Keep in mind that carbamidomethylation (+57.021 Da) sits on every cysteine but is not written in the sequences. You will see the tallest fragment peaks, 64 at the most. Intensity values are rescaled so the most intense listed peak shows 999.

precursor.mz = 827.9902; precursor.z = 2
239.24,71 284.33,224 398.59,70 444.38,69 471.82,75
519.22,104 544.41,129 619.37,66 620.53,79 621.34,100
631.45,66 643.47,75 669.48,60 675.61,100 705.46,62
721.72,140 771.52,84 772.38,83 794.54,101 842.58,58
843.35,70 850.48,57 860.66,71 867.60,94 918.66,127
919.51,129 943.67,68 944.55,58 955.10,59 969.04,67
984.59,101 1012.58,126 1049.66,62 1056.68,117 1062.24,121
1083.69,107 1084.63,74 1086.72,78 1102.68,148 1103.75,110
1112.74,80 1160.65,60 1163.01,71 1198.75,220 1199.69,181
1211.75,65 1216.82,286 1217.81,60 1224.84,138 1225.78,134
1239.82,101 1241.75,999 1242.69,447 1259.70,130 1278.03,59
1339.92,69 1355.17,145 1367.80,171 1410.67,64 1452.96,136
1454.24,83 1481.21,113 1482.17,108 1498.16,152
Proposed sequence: VALIPSRFQVQQLR 99%
Modifications: none
Chemical formula: C75H127N23O19
Monoisotopic mass: 1653.9679 Da
Matched intensity: 37%
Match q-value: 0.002
Fragment annotation: y4 = 544.41, y5 = 643.47, y6 = 771.52, y7 = 918.66, b3 = 284.33, b9 = 1012.58, b11 = 1239.82, b12 = 1367.80, y10-NH3 = 1241.75, b8-NH3 = 867.60, a11 = 1211.75, a12 = 1339.92, a13 = 1452.96, y10-NH3 isotope = 1242.69

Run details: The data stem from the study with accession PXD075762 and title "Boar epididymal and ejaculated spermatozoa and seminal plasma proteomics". Organism(s): Sus scrofa domesticus. Experimental condition: strain: Pietrain; material: epididymal spermatozoa; health: mature fertile; fraction: gel band 15; extract: SDS extraction, SDS-PAGE in-gel tryptic digest. Digestion of the proteins employed trypsin. For these measurements the instrument was LTQ Orbitrap Velos and fragmentation was done by CID. The fragment scans are low resolution (about ±0.5 m/z).